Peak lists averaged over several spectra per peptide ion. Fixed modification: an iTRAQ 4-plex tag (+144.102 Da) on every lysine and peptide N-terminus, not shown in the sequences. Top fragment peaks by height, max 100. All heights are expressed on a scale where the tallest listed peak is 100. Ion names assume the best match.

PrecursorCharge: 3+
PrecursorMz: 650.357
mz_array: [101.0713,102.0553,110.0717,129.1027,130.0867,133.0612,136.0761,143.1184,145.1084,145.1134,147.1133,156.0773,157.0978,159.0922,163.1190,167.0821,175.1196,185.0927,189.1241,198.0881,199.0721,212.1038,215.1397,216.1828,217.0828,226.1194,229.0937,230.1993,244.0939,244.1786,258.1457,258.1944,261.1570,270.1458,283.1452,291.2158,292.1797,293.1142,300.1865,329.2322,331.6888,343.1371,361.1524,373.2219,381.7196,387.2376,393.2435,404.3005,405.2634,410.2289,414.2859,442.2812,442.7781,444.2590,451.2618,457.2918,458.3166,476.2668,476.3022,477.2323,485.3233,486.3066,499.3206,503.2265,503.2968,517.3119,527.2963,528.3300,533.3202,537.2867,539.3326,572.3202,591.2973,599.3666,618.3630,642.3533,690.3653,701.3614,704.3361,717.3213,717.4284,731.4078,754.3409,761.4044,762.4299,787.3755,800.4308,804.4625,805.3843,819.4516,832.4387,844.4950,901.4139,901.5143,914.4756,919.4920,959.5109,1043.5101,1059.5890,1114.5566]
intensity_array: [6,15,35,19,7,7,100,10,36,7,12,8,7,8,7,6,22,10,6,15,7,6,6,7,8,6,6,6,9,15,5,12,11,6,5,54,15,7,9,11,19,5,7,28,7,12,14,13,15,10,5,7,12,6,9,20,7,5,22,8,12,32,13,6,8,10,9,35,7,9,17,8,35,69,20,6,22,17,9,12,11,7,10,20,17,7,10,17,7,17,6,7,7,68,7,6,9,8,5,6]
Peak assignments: {"imm. Q": 101.0713, "imm. Y": 136.0761, "cleaved tag": 145.1084, "y1": 175.1196, "b2": 329.2322, "y9(2+)": 451.2618, "b3": 457.2918, "y5": 517.3119, "b4": 528.3300, "b5": 599.3666, "y6": 618.3630, "y7": 717.4284, "b6": 762.4299, "y8": 804.4625, "b7": 819.4516, "y9": 901.5143, "b9-H2O": 959.5109, "y11": 1059.5890}
Suggested sequence: ALQAAYGASAPSVTSAALR
Match probability: 99%
Modified residues: only the fixed ones | Intensity explained: 35% | Residues the ladder does not order: A1-L2, S9-A10, S15-L18

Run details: The sample was prepared from Plasmodium falciparum. The spectra were recorded with HCD fragmentation.